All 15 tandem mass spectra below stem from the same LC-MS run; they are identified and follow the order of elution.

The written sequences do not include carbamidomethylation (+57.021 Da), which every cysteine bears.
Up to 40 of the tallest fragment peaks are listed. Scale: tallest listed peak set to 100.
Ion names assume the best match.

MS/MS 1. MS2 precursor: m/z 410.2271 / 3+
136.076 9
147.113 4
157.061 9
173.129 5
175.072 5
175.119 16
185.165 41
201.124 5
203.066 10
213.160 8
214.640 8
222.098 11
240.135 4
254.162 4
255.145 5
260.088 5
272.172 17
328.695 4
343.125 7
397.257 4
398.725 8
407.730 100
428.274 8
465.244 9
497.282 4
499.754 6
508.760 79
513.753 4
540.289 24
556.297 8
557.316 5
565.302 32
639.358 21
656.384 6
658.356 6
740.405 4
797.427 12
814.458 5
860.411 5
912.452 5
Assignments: 175.119 y_1, 272.172 y_2, 428.274 y_3, 214.640 y_3++, 557.316 y_4, 656.384 y_5, 328.695 y_5++, 814.458 y_7, 407.730 y_7++, 465.244 y_8++, 508.760 y_9++, 565.302 y_10++, 213.160 b_2, 254.162 y_2-H2O, 255.145 y_2-NH3, 540.289 y_4-NH3, 639.358 y_5-NH3, 740.405 y_6-NH3, 797.427 y_7-NH3, 398.725 y_7-H2O++, 912.452 y_8-NH3, 499.754 y_9-H2O++, 556.297 y_10-H2O++, 185.165 a_2, 173.129 internal LS-CO, 175.072 internal SD-CO, 201.124 internal LS, 203.066 internal SD, 260.088 internal SDG
Matches:
1) VLSDGTVERPR (confident)
Source protein: Gibberellin receptor GID1L1 (KK1_007747, A0A151U6Y3)

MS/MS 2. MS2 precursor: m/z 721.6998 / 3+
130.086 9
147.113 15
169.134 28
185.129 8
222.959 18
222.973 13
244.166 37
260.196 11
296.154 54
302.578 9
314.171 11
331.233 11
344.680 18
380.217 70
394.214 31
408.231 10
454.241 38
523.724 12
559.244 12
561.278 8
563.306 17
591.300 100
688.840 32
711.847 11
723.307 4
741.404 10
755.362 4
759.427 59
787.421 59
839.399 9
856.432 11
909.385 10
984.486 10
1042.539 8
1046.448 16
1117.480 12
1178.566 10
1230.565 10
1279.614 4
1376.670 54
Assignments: 147.113 y_1, 260.196 y_2, 331.233 y_3, 741.404 y_6, 856.432 y_7, 984.486 y_8, 561.278 y_9++, 1178.566 y_10, 1279.614 y_11, 1376.670 y_12, 688.840 y_12++, 454.241 b_4, 591.300 b_5, 296.154 b_5++, 344.680 b_6++, 787.421 b_7, 394.214 b_7++, 1042.539 b_10, 711.847 b_13++, 755.362 b_14++, 130.086 y_1-NH3, 839.399 y_7-NH3, 563.306 a_5, 759.427 a_7, 185.129 internal AL
Matches:
1) RAPEHPVPTGHQDSWHALK (confident)
Source protein: Gibberellin receptor GID1L2 (KK1_020579, A0A151UAN3)

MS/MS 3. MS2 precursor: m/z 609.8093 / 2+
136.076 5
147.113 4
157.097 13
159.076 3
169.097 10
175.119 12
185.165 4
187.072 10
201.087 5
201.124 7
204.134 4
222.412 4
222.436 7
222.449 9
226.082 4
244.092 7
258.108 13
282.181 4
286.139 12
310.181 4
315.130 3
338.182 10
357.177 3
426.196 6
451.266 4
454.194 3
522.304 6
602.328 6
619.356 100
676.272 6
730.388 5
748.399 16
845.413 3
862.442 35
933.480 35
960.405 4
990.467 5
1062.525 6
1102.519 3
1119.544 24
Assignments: 175.119 y_1, 338.182 y_2, 451.266 y_3, 522.304 y_4, 619.356 y_5, 310.181 y_5++, 748.399 y_6, 862.442 y_7, 933.480 y_8, 1062.525 y_9, 1119.544 y_10, 157.097 b_2, 286.139 b_3, 357.177 b_4, 602.328 y_5-NH3, 730.388 y_6-H2O, 845.413 y_7-NH3, 1102.519 y_10-NH3, 454.194 b_5-NH3, 159.076 internal GE-CO, 169.097 internal PA, 187.072 internal GE, 201.087 internal EA, 226.082 internal NE-H2O, 244.092 internal NE, 258.108 internal GEA, 282.181 internal PAI, 315.130 internal EAN, 136.076 Imm-Y
Matches:
1) VGEANEPAIYR (confident)
Source protein: Dolichyl-diphosphooligosaccharide--protein glycosyltransferase 48 kDa subunit (KK1_012335, A0A151TG75)

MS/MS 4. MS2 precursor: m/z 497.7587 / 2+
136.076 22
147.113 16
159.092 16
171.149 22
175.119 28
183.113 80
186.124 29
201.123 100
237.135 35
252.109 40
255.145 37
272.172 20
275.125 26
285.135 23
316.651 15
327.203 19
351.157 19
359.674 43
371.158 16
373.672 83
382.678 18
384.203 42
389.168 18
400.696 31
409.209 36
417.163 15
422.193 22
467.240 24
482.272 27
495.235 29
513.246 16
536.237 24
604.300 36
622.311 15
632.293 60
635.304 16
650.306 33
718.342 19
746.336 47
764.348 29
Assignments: 482.272 y_4, 513.246 b_4, 650.306 b_5, 764.348 b_6, 382.678 b_6++, 327.203 y_3-H2O, 495.235 b_4-H2O, 632.293 b_5-H2O, 316.651 b_5-H2O++, 746.336 b_6-H2O, 373.672 b_6-H2O++, 201.123 a_2, 622.311 a_5, 384.203 internal VFH, 389.168 internal HHN, 422.193 internal FHH, 536.237 internal FHHN
Matches:
1) EVFHHNVI (fairly confident)
Source protein: Glycosyltransferase (KK1_044106, A0A151QX22)

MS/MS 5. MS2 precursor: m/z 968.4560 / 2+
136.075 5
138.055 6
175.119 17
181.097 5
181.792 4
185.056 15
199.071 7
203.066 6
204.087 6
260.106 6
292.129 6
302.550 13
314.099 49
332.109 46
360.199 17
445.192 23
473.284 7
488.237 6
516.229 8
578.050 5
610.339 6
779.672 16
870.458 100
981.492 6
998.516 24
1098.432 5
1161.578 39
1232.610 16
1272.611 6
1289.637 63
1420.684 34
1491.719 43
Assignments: 175.119 y_1, 360.199 y_3, 473.284 y_4, 610.339 y_5, 870.458 y_7, 998.516 y_8, 1161.578 y_9, 1232.610 y_10, 1289.637 y_11, 1420.684 y_12, 1491.719 y_13, 203.066 b_2, 332.109 b_3, 445.192 b_4, 516.229 b_5, 981.492 y_8-NH3, 1272.611 y_11-NH3, 185.056 b_2-H2O, 314.099 b_3-H2O, 488.237 a_5, 260.106 internal AMG, 292.129 internal YQ, 136.075 Imm-Y
Matches:
1) DSEIAMGAYQPYHLANR (confident)
Source protein: Phospholipase D (KK1_000207, A0A151SH51)

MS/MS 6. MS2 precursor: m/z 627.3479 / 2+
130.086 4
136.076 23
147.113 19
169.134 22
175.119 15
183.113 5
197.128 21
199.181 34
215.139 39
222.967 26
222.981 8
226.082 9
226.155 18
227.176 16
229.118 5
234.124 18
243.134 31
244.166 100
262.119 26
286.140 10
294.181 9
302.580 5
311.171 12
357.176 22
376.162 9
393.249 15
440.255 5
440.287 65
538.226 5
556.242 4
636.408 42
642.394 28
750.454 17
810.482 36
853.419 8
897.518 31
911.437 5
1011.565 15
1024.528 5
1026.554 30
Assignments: 147.113 y_1, 244.166 y_2, 440.287 y_4, 636.408 y_6, 750.454 y_7, 897.518 y_8, 1011.565 y_9, 243.134 b_2, 357.176 b_3, 130.086 y_1-NH3, 226.155 y_2-H2O, 215.139 a_2, 169.134 internal PV-CO, 197.128 internal PV, 234.124 internal NF-CO, 262.119 internal NF, 294.181 internal PVP, 311.171 internal NPV, 376.162 internal NFN, 393.249 internal PVPV
Matches:
1) IENFNPVPVPK (confident)
Source protein: Villin-4 (KK1_016917, A0A151T5S9)

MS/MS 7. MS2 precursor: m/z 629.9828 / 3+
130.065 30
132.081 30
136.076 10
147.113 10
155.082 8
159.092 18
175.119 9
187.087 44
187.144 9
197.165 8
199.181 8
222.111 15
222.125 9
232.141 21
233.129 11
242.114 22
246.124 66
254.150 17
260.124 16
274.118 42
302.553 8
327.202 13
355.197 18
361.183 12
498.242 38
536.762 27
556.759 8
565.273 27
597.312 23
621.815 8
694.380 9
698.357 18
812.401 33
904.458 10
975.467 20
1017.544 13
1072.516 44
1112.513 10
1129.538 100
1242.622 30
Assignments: 175.119 y_1, 232.141 y_2, 361.183 y_3, 498.242 y_4, 597.312 y_5, 698.357 y_6, 812.401 y_7, 975.467 y_8, 1072.516 y_9, 536.762 y_9++, 1129.538 y_10, 565.273 y_10++, 1242.622 y_11, 621.815 y_11++, 274.118 b_2, 1112.513 y_10-NH3, 556.759 y_10-NH3++, 246.124 a_2, 155.082 internal GP, 242.114 internal TGT-H2O, 260.124 internal TGT, 136.076 Imm-Y, 159.092 Imm-W
Matches:
1) SWTGTIIGPYNTVHEGR (confident)
Source protein: Ubiquitin-conjugating enzyme E2 variant 1C (KK1_029733, A0A151S190)

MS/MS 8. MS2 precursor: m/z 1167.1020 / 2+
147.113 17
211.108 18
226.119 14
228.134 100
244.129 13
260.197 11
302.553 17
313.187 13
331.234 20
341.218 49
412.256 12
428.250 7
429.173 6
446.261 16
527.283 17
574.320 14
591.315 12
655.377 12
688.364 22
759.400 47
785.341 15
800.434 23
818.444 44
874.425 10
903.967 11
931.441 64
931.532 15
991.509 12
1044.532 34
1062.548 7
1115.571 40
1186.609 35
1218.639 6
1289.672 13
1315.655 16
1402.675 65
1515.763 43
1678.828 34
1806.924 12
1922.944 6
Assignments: 147.113 y_1, 260.197 y_2, 331.234 y_3, 446.261 y_4, 574.320 y_5, 688.364 y_6, 759.400 y_7, 874.425 y_8, 931.441 y_9, 1044.532 y_10, 1115.571 y_11, 1186.609 y_12, 1315.655 y_13, 1402.675 y_14, 1515.763 y_15, 1678.828 y_16, 1806.924 y_17, 903.967 y_17++, 228.134 b_2, 341.218 b_3, 412.256 b_4, 527.283 b_5, 655.377 b_6, 818.444 b_7, 931.532 b_8, 1218.639 b_11, 1289.672 b_12, 428.250 y_4-H2O, 211.108 b_2-NH3, 800.434 b_7-H2O, 244.129 internal DK, 313.187 internal QLA, 429.173 internal DANQ
Matches:
1) VQLADKYLSEAALGDANQDAIK (confident)
Source protein: Ribulose bisphosphate carboxylase/oxygenase activase, chloroplastic (KK1_029791, A0A151S137)

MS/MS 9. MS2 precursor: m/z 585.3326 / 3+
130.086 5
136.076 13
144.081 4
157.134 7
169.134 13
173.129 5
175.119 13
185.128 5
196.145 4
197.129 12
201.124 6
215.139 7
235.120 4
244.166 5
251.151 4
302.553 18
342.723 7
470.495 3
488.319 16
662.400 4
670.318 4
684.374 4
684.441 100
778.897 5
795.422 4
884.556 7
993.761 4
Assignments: 175.119 y_1, 488.319 y_4, 684.441 y_6, 342.723 y_6++, 884.556 y_8, 185.128 b_2, 670.318 b_7, 684.374 y_13-NH3++, 157.134 a_2, 169.134 internal VP-CO, 173.129 internal VT-CO, 197.129 internal VP, 201.124 internal VT
Matches:
1) LAGQDANVTTVPVSILR (fairly confident)
Source protein: Uncharacterized protein ycf39 (KK1_034047, A0A151RPK0)

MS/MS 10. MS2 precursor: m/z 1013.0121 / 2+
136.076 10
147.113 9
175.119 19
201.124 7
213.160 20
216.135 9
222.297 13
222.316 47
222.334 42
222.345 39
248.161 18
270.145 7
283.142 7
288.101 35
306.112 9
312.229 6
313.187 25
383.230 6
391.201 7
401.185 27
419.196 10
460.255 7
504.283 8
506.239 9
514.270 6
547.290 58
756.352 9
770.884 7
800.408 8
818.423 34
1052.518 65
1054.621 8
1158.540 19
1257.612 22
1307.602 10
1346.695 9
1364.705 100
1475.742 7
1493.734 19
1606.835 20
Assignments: 147.113 y_1, 248.161 y_2, 547.290 y_5, 1052.518 y_9, 1364.705 y_12, 1493.734 y_13, 1606.835 y_14, 306.112 b_3, 419.196 b_4, 1346.695 y_12-H2O, 1475.742 y_13-H2O, 288.101 b_3-H2O, 401.185 b_4-H2O, 514.270 b_5-H2O, 391.201 a_4, 201.124 internal SI, 216.135 internal SK, 313.187 internal PSK, 506.239 internal PNFF
Matches:
1) MSSILEPSKPNFFPAMTK (fairly confident)
Source protein: Pyruvate kinase (KK1_029328, A0A151S2F3)

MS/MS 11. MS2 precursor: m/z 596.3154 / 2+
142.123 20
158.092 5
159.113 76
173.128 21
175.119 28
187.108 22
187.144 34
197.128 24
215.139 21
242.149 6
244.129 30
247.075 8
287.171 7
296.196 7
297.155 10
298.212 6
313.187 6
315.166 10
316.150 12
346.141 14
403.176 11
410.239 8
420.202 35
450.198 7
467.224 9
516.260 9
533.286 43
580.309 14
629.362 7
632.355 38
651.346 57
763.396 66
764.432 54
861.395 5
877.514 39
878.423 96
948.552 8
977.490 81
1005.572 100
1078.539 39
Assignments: 175.119 y_1, 420.202 y_4, 533.286 y_5, 632.355 y_6, 763.396 y_7, 878.423 y_8, 977.490 y_9, 1078.539 y_10, 215.139 b_2, 158.092 y_1-NH3, 403.176 y_4-NH3, 516.260 y_5-NH3, 861.395 y_8-NH3, 197.128 b_2-H2O, 296.196 b_3-H2O, 187.144 a_2, 247.075 internal DM, 316.150 internal TVD, 346.141 internal VDM
Matches:
1) ITVDMVLGGMR (confident)
Source protein: Citrate synthase (KK1_014608, A0A151SWK2)

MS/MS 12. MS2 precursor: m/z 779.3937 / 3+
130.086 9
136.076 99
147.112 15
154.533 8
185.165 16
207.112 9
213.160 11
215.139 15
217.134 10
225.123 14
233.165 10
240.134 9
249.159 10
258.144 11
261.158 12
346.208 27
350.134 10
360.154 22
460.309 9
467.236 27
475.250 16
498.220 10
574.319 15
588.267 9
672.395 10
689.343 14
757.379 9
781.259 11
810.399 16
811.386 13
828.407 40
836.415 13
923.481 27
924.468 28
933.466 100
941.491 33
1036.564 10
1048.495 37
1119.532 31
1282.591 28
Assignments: 147.112 y_1, 346.208 y_3, 475.250 y_4, 574.319 y_5, 689.343 y_6, 836.415 y_7, 933.466 y_8, 467.236 y_8++, 1048.495 y_9, 1119.532 y_10, 1282.591 y_11, 757.379 b_6, 828.407 b_7, 941.491 b_8, 130.086 y_1-NH3, 258.144 y_2-NH3, 240.134 b_2-NH3, 498.220 b_4-NH3, 810.399 b_7-H2O, 811.386 b_7-NH3, 923.481 b_8-H2O, 924.468 b_8-NH3, 1036.564 b_9-H2O, 350.134 internal YAD, 360.154 internal DPF, 588.267 internal PFDVE, 136.076 Imm-Y
Matches:
1) QKEEELALLYADPFDVEAQK (confident)
Source protein: DNA damage-inducible protein 1 (KK1_020481, A0A151UAI5)

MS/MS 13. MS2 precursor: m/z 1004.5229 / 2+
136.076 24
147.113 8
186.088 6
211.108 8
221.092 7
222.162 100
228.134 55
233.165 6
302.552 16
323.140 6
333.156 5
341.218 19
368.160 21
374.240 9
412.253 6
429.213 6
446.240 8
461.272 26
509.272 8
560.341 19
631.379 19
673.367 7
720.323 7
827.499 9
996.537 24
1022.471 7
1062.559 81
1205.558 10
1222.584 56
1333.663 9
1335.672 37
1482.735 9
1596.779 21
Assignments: 147.113 y_1, 374.240 y_4, 461.272 y_5, 560.341 y_6, 631.379 y_7, 1062.559 y_11, 1222.584 y_12, 1335.672 y_13, 1482.735 y_14, 1596.779 y_15, 228.134 b_2, 341.218 b_3, 412.253 b_4, 673.367 b_6, 1205.558 y_12-NH3, 211.108 b_2-NH3, 509.272 b_5-NH3, 186.088 internal AN, 333.156 internal ANF, 446.240 internal IANF, 136.076 Imm-Y
Matches:
1) VQIANFLCPGNYAVSGGLK (confident)
Source protein: Malonyl-CoA:ACP transacylase (MAT) domain-containing protein (KK1_020431, A0A151UA49)

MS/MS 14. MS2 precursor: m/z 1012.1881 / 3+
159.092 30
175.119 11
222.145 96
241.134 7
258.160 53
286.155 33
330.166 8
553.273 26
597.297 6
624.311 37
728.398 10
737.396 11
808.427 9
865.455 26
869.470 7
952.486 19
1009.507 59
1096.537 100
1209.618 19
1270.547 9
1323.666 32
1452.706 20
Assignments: 175.119 y_1, 553.273 y_5, 624.311 y_6, 737.396 y_7, 808.427 y_8, 865.455 y_9, 952.486 y_10, 1009.507 y_11, 1096.537 y_12, 1209.618 y_13, 1323.666 y_14, 1452.706 y_15, 286.155 b_2, 728.398 b_6, 258.160 a_2, 330.166 internal IDT, 159.092 Imm-W
Matches:
1) WVIDTIVGKEDGLGVENLSGSGAIAGAYSR (fairly confident)
Source protein: Acetyl-CoA carboxylase (KK1_025241, A0A151SDE1)

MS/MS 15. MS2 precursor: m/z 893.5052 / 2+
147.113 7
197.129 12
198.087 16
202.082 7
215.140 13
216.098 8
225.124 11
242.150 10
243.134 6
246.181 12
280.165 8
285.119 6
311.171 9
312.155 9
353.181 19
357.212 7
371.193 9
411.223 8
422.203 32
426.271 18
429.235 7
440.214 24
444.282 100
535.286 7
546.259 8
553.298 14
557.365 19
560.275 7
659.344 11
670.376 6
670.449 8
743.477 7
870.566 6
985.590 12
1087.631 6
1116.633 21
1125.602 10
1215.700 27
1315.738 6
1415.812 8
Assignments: 147.113 y_1, 246.181 y_2, 444.282 y_4, 557.365 y_5, 670.449 y_6, 870.566 y_8, 985.590 y_9, 1116.633 y_10, 1215.700 y_11, 1415.812 y_13, 243.134 b_2, 371.193 b_3, 670.376 b_6, 426.271 y_4-H2O, 225.124 b_2-H2O, 353.181 b_3-H2O, 440.214 b_4-H2O, 553.298 b_5-H2O, 215.140 a_2, 198.087 internal QS-H2O, 216.098 internal QS, 242.150 internal LQ, 429.235 internal DSII
Matches:
1) ELQSIVMDSIIIPTVK (confident)
Source protein: phosphoribosylamine--glycine ligase (KK1_007070, A0A151U4Z1)

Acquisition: The sample analysed here came from Cajanus cajan. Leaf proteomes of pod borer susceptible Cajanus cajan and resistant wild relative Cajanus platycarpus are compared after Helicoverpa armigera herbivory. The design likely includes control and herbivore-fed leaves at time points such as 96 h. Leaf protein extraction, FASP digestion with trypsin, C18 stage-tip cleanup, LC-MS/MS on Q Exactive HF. Sample details: material: leaf. Digestion enzyme: trypsin. MS/MS acquired on Q Exactive HF.